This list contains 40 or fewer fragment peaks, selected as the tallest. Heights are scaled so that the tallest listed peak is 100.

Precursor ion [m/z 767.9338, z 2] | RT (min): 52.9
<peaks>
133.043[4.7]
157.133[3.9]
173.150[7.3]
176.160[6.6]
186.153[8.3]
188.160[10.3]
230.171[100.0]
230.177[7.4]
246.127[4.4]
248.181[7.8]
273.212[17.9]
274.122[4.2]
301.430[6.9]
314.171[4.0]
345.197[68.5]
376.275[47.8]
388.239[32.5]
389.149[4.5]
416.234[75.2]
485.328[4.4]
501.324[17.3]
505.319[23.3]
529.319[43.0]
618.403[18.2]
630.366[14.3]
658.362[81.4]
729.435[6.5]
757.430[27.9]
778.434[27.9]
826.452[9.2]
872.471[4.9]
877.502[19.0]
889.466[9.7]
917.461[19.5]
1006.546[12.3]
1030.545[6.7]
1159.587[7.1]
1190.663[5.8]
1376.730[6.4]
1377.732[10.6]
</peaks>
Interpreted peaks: y1 at 376.275; y2 at 505.319; y3 at 618.403; y4 at 778.434; y5 at 877.502; y6 at 1006.546; y8 at 1190.663; b1 at 345.197; b2 at 416.234; b3 at 529.319; b4 at 658.362; b5 at 757.430; b6 at 917.461; b7 at 1030.545; b8 at 1159.587; a2 at 388.239; a3 at 501.324; a4 at 630.366; a5 at 729.435; a6 at 889.466; internal-C(+57.02)L-CO at 246.127; internal-C(+57.02)L at 274.122; internal-AIE at 314.171; internal-EVC(+57.02) at 389.149; imm(C(cam)) at 133.043; cleaved tag at 230.171
Proposed peptide: (+229.16)-DAIEVC(+57.02)LEK(+229.16) - very high
Modifications: a TMT 6/10/11-plex tag on the N-terminus, carbamidomethylation on C6 and a TMT 6/10/11-plex tag on K9
Monoisotopic mass: 1533.8478 Da
Mass error: +3.4 ppm
Intensity explained: 86%
Measured neutral mass: 1533.853 Da

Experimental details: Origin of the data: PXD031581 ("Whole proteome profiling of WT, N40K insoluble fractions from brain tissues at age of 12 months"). Sampled organism(s): Mus musculus. Hippocampus extracted with RIPA; insoluble pellet in 8 M urea/2% SDS, in-gel digestion, TMT labeling, basic pH RP-HPLC into 80 fractions, 2.5 h C18 nanoLC gradient, Q Exactive HF data-dependent MS/MS. Experimental condition: run type: fraction series; material: hippocampus; time: 12 months of age; extract: RIPA-insoluble fraction (8 M urea, 2% SDS); tmt mix: wild type and N40K transgenic; fraction: 36. The digesting enzyme was trypsin. Fragmentation: HCD; instrument: Q Exactive HF.